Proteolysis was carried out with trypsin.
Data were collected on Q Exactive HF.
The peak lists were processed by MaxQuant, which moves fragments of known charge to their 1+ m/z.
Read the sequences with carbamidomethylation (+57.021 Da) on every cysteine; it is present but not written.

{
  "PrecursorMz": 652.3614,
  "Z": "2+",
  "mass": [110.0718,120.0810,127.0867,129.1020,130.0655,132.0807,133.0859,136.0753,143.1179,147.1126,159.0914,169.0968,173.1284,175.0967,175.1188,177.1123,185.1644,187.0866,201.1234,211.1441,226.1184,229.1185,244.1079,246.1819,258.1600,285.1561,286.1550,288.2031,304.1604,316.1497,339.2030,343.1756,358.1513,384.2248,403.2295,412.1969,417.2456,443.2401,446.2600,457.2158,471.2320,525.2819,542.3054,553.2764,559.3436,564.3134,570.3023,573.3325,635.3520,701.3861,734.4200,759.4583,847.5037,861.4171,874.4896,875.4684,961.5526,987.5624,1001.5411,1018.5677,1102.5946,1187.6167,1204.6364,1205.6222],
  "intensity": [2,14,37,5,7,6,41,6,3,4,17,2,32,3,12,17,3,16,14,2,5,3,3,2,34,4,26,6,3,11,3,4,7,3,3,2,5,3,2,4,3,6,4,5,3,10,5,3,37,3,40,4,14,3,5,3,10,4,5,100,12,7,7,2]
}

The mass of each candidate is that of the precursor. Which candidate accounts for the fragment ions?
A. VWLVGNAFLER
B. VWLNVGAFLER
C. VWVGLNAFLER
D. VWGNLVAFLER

Which one? D, VWGNLVAFLER. Series b and y, matched ions: 8 for A, 8 for B, 8 for C and 14 for D.

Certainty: 99%
Annotation: y9 (1018.5677); y6 (734.4200); y5 (635.3520); a2 (258.1600); b2 (286.1550); imm(W) (159.0914); y7 (847.5037); imm(F) (120.0810); y1 (175.1188); y8 (961.5526); y4 (564.3134); y10 (1204.6364); int WGN (358.1513); y10-NH3 (1187.6167); y9-NH3 (1001.5411); b5-NH3 (553.2764); b5 (570.3023); y3 (417.2456); b3 (343.1756); b4 (457.2158); int GNL (285.1561); a5 (542.3054); y2 (304.1604); int WGNL (471.2320); int GNLV (384.2248); int WG (244.1079)